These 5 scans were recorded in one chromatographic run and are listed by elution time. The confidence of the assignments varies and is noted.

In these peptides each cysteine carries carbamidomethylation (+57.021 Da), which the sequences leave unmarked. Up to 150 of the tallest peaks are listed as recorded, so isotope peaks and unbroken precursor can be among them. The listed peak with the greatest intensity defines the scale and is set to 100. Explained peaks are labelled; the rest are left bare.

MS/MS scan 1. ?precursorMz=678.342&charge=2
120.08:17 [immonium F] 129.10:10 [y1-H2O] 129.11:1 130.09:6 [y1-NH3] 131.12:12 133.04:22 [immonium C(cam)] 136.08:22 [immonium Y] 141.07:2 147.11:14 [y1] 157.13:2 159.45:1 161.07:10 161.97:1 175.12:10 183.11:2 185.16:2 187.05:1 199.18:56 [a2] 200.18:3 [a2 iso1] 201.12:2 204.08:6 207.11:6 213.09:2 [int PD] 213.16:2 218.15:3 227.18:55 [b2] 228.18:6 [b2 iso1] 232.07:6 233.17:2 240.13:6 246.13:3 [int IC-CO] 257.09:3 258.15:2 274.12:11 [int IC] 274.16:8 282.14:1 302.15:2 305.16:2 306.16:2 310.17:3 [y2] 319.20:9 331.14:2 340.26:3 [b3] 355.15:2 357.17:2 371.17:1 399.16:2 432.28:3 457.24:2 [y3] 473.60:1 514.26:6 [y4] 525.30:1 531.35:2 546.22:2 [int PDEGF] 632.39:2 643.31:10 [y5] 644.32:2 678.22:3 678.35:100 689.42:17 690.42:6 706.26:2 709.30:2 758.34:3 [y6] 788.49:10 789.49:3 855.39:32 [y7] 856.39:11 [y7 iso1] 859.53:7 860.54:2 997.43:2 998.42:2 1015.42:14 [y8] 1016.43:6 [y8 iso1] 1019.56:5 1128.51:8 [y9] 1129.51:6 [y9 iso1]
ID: LLICPDEGFYK with an M+1 precursor 99%
Mods: only the fixed ones
Bond coverage: 9 of 10
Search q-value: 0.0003
Measured neutral mass: 1354.669 Da (M+1 peak)

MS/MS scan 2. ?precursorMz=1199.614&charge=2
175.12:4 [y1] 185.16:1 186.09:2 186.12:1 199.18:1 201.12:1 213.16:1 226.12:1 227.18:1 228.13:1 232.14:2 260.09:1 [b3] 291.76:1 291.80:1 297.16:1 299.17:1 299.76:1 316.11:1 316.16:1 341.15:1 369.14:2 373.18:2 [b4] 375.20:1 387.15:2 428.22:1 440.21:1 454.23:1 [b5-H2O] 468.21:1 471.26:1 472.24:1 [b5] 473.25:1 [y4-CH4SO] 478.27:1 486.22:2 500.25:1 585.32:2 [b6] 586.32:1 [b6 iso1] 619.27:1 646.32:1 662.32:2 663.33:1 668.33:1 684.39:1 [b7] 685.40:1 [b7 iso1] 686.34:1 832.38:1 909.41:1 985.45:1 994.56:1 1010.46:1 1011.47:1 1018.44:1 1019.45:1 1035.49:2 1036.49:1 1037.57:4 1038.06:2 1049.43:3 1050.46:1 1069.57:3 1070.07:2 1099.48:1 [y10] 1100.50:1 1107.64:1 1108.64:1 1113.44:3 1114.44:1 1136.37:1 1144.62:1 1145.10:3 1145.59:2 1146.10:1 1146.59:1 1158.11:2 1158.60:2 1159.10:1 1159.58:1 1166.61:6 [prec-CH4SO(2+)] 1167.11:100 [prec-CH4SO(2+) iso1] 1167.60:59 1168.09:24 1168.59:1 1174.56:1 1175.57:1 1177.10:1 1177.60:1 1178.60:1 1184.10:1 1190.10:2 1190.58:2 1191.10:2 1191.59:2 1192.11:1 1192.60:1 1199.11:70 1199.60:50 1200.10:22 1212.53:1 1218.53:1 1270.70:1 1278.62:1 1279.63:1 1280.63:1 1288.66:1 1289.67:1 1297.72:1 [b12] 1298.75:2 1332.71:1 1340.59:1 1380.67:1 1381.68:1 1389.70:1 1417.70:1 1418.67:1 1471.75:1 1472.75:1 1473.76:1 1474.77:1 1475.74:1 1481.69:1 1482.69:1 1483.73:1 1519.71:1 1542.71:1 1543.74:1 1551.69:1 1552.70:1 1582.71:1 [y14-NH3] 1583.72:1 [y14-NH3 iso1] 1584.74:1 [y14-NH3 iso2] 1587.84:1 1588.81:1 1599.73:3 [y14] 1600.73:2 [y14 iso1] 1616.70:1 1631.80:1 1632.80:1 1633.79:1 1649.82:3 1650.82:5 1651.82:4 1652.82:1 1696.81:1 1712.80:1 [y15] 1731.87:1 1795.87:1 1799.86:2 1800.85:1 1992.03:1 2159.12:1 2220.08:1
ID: SGDLVIVLTGWRPGSGYTNTM[+15.9949]R with an M+2 precursor 45%; or SGDLVIVLTGWRP[+15.9949]GSGYTNTMR with an M+2 precursor 40%
Protein: Pyruvate kinase (PKM, A0A674HRJ9)
Measured neutral mass: 2397.213 Da (M+2 peak)

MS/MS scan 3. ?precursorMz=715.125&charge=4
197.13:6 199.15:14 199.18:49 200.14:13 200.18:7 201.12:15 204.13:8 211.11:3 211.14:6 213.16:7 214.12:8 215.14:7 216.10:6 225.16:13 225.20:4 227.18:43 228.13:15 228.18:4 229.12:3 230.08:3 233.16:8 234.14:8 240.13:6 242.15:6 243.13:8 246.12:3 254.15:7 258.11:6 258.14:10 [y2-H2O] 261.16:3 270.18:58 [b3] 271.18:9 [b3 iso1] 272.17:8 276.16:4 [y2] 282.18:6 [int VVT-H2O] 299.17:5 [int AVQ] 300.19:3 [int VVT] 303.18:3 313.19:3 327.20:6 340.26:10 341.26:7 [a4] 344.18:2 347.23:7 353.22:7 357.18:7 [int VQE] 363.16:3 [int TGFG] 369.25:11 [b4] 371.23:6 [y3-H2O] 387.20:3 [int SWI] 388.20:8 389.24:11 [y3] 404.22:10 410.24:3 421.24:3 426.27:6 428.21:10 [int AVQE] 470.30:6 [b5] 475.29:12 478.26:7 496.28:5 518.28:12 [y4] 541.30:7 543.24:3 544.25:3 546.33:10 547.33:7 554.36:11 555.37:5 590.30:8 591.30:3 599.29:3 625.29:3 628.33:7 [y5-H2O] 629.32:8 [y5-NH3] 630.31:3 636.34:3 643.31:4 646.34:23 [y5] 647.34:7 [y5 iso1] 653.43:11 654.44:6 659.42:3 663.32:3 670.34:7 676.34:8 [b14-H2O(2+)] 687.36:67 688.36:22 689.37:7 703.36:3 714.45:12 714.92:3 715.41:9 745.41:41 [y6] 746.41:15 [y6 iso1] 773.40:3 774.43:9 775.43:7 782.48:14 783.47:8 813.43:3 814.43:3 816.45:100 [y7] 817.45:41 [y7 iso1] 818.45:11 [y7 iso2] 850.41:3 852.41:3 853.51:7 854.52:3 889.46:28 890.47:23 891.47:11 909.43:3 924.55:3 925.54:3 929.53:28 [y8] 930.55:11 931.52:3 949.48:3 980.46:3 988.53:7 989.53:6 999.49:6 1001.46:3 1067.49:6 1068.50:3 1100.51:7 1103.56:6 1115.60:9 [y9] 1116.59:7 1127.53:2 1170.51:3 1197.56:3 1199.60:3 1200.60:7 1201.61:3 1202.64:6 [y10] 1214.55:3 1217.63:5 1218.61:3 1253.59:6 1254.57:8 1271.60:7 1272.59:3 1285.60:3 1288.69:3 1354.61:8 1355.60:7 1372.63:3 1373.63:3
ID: AVVVTGFGPFGEHAVNASWIAVQELEK with an M+2 precursor 85%; or something unlisted 15%
Mods: none
Bond coverage: 12 of 26
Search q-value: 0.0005
Protein: Pyroglutamyl-peptidase I (PGPEP1, A0A674HA96)
Measured neutral mass: 2856.471 Da (M+2 peak)

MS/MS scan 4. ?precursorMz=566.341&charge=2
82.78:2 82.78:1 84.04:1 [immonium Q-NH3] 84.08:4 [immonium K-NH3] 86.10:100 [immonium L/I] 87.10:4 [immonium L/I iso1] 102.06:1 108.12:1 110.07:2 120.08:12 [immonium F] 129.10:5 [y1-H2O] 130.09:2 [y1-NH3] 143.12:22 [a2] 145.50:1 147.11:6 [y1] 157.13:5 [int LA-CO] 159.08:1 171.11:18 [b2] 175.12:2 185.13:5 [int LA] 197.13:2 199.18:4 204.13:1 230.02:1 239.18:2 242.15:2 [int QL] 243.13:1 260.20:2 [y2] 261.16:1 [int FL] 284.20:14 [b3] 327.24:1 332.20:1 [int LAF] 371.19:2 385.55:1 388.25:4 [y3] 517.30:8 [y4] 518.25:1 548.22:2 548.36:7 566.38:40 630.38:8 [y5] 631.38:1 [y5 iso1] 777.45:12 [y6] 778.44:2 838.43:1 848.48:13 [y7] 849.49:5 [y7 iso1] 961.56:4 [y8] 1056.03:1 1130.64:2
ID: GLLAFLQ[+0.9840]QLK 95%
Mods: deamidation on Q7
Bond coverage: 8 of 9
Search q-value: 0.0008
Protein: Putative protein-lysine deacylase ABHD14B (ABHD14B, H0Z7K6)
Measured neutral mass: 1130.667 Da

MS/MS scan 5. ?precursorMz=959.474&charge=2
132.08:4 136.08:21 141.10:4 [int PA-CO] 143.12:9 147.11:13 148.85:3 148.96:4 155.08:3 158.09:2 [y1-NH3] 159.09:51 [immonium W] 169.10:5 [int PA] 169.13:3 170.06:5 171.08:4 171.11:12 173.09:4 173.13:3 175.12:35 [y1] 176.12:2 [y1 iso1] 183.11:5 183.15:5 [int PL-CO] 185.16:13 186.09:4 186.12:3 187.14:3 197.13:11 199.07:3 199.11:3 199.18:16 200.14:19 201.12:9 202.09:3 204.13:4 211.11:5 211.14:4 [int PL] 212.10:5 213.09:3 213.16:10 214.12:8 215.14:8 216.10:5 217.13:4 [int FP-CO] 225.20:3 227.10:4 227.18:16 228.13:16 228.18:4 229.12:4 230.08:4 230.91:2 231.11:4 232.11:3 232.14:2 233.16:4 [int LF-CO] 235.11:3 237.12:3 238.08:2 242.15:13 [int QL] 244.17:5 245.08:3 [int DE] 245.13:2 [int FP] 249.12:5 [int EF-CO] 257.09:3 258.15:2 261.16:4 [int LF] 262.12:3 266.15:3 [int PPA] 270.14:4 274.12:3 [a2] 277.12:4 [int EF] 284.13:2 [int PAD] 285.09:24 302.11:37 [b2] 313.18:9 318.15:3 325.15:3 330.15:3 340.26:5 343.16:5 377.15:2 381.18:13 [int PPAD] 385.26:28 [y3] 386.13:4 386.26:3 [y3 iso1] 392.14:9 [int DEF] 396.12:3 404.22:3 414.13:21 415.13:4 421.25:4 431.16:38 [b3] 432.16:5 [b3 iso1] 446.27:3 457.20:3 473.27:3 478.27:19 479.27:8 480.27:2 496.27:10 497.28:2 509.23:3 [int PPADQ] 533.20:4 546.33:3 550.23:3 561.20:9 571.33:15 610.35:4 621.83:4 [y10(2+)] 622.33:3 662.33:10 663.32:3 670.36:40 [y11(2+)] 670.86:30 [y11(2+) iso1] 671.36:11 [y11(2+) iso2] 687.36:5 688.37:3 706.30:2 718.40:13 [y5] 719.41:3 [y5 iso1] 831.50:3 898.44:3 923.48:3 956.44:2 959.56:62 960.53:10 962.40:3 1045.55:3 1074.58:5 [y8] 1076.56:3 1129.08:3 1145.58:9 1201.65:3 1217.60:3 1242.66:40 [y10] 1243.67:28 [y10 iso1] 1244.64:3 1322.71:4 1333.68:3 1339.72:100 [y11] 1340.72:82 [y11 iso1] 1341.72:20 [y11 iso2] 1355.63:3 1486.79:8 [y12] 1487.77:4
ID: WDEFPPADQLFWPLR with an M+1 precursor 99%
Mods: none
Bond coverage: 8 of 14
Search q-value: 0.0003
Protein: Nucleotide triphosphate diphosphatase NUDT15 (NUDT15, A0A674GDK1)
Measured neutral mass: 1916.933 Da (M+1 peak)

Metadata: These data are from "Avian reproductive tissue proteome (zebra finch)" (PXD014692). The sample was prepared from Taeniopygia guttata. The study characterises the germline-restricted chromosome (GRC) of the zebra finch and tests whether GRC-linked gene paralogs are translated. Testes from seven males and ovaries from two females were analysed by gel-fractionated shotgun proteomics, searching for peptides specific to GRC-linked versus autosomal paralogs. Recorded for this sample: run type: fraction series; extract: RIPA buffer protein extract, SDS-PAGE in-gel tryptic digest. Digest: trypsin. The fragmentation method was HCD, and the measurements were made on Q Exactive.